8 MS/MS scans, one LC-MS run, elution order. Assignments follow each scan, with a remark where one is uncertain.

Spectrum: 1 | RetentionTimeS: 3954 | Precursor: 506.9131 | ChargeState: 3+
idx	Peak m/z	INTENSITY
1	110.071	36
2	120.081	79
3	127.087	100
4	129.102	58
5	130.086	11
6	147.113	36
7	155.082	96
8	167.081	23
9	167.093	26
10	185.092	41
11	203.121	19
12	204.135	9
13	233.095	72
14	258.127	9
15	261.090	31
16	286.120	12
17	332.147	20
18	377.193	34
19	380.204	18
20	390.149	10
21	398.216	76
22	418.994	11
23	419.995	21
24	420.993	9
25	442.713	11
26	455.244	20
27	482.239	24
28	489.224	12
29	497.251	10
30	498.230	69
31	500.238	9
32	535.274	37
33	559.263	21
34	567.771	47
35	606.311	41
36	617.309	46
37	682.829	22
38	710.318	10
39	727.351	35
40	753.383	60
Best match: GPMVGNHVSH(cam)ANNK [0.35]; else something unlisted [0.65]
Peak identities:
110.071	imm. H
127.087	a2
129.102	y1-H2O
130.086	y1-NH3
147.113	y1
155.082	b2
258.127	a3
286.120	b3
482.239	y8++
559.263	y10-NH3++
567.771	y10++
617.309	y11++
682.829	y12++
710.318	y6-NH3
727.351	y6

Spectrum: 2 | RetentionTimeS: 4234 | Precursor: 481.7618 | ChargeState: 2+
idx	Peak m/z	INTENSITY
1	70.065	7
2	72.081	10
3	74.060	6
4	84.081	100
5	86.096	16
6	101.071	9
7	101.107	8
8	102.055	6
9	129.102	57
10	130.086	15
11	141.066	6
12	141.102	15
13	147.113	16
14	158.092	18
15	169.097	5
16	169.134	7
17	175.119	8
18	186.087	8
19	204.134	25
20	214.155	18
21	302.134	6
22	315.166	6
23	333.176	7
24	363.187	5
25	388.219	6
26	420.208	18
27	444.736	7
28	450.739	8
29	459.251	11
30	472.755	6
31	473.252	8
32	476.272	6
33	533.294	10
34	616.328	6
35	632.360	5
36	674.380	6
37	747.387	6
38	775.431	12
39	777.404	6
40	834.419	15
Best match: KSDVLSE(cam)K [0.75]; else something unlisted [0.25]
Peak identities:
72.081	imm. V
84.081	imm. K-NH3
86.096	imm. L/I
101.107	a1
129.102	y1-H2O
130.086	y1-NH3
147.113	y1
302.134	int SDV
315.166	y2-H2O
333.176	y2
420.208	y3
472.755	precursor-H2O++
473.252	precursor-NH3++
533.294	y4
632.360	y5
747.387	y6
834.419	y7

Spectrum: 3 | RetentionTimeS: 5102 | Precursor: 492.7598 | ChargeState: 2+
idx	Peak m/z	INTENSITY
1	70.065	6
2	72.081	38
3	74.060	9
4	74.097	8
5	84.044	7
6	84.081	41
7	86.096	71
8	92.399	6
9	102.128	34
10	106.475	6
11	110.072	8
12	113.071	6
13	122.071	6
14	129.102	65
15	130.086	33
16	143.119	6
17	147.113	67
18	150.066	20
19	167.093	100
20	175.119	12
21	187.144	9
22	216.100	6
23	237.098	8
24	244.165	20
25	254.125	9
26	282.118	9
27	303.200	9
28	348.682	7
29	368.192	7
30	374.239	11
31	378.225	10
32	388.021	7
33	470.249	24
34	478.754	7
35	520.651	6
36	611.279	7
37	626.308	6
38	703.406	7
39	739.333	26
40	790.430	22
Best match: H(cam)SSIEAGVK [0.45]; else (cam)-HSSIEAGVK [0.40]
The peaks do not settle the modification site.
Peak identities for the first candidate:
72.081	imm. V
84.044	imm. E-H2O
84.081	imm. K-NH3
86.096	imm. L/I
110.072	imm. H
129.102	y1-H2O
130.086	y1-NH3
147.113	y1
167.093	a1
254.125	a2
282.118	b2
303.200	y3
374.239	y4
611.279	b5
703.406	y7
739.333	b7
790.430	y8

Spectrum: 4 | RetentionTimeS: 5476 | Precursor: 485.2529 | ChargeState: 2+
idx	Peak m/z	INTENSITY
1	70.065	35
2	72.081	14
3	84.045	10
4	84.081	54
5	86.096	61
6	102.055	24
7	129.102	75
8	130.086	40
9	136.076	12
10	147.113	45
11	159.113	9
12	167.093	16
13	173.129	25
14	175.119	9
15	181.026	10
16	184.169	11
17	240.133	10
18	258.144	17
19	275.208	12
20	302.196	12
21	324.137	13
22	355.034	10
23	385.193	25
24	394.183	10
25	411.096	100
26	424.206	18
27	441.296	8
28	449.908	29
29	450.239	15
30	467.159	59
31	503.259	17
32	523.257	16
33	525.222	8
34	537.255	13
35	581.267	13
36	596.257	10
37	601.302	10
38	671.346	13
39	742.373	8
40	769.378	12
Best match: SLH(cam)DAIEK [0.30]; else SLHD(cam)AIEK [0.05]; else something unlisted [0.65]
The peaks do not settle the modification site.
Peak identities for the first candidate:
84.045	imm. E-H2O
84.081	imm. K-NH3
86.096	imm. L/I
102.055	imm. E
129.102	y1-H2O
130.086	y1-NH3
147.113	y1
173.129	a2
258.144	y2-H2O
385.193	y6++
581.267	b5
769.378	y6

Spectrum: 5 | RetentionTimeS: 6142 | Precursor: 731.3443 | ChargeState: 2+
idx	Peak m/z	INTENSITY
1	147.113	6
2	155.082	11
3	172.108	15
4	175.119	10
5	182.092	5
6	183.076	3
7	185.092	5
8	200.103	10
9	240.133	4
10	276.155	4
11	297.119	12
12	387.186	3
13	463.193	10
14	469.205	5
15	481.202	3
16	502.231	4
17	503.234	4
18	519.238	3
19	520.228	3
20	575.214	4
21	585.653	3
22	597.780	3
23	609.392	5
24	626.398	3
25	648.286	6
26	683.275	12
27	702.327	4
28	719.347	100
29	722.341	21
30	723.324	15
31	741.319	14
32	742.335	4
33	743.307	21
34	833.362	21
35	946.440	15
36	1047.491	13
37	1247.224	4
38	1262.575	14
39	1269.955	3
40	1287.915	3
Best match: QANTTLNAQN(deam)EEK [0.70]; else QANTTLNAQ(deam)NEEK [0.20]; else QANTTLN(deam)AQNEEK [0.05]
The peaks do not settle the modification site.
Peak identities for the first candidate:
147.113	y1
172.108	a2
182.092	b2-H2O
183.076	b2-NH3
200.103	b2
276.155	y2
297.119	b3-NH3
387.186	y3-H2O
520.228	y4
648.286	y5
722.341	precursor-H2O++
833.362	y7
946.440	y8
1047.491	y9
1262.575	y11

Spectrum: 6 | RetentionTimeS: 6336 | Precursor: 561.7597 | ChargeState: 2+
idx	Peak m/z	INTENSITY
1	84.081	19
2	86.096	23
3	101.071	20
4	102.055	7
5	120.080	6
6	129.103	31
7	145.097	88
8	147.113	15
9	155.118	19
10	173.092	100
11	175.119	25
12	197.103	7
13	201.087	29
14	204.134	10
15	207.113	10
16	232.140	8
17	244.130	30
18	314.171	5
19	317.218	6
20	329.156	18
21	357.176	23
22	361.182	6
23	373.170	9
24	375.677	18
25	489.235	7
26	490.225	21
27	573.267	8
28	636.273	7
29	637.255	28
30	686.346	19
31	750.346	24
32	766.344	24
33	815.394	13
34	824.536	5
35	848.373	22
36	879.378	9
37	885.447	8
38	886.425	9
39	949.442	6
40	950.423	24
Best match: TAAELM(ox)Q(deam)EGR [0.98]
Error: +2.3 ppm | Share of listed intensity explained: 65% | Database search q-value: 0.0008 | Protein match: Urease subunit alpha (ureA, P14916) | Location: 53-62 | Organism: Helicobacter pylori | Stretches of unproven order: T1-A2
Peak identities:
86.096	imm. L/I
102.055	imm. E
145.097	a2
173.092	b2
175.119	y1
201.087	int AE
232.140	y2
244.130	b3
314.171	int AEL
361.182	y3
373.170	b4
375.677	y6++
490.225	y4
637.255	y5
686.346	y6-CH4SO
750.346	y6
815.394	y7-CH4SO
879.378	y7
886.425	y8-CH4SO
950.423	y8

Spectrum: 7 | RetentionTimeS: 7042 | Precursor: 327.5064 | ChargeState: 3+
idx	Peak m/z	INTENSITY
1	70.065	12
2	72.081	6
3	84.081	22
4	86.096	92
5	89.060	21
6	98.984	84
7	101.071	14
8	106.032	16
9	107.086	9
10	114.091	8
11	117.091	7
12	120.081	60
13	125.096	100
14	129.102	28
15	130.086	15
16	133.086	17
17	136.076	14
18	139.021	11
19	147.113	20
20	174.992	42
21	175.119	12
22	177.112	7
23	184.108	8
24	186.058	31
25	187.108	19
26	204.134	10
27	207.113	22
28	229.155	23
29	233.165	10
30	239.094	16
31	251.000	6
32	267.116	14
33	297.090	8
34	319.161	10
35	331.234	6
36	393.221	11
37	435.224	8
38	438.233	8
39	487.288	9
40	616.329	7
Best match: ASFLDKN(deam)GK [0.35]; else something unlisted [0.65]
Peak identities:
84.081	imm. K-NH3
86.096	imm. L/I
120.081	imm. F
129.102	y1-H2O
130.086	y1-NH3
147.113	y1
187.108	y2-NH3
204.134	y2
319.161	y3

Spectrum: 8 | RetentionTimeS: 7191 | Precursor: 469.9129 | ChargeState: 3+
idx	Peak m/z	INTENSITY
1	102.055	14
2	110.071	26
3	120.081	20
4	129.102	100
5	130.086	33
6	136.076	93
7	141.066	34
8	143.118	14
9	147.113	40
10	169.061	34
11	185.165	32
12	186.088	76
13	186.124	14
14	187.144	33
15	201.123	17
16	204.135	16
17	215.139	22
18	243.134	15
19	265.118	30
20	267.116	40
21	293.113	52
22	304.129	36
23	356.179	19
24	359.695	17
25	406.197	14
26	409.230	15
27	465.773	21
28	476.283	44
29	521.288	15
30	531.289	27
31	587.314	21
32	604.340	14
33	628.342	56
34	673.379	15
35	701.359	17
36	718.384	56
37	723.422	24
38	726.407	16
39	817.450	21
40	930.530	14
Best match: ANYELVNQGSK(cam)K [0.70]; else something unlisted [0.30]
Peak identities:
102.055	imm. E
129.102	y1-H2O
130.086	y1-NH3
136.076	imm. Y
147.113	y1
169.061	b2-NH3
186.088	b2
215.139	int EL-CO
243.134	int EL
265.118	int YE-CO
293.113	int YE
359.695	y6++
406.197	int YEL
409.230	y7++
465.773	y8++
476.283	y4
521.288	y9-H2O++
587.314	y5-NH3
604.340	y5
701.359	y6-NH3
718.384	y6
817.450	y7
930.530	y8

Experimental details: Conditions of this sample: organism: Helicobacter pylori. enzyme=trypsin.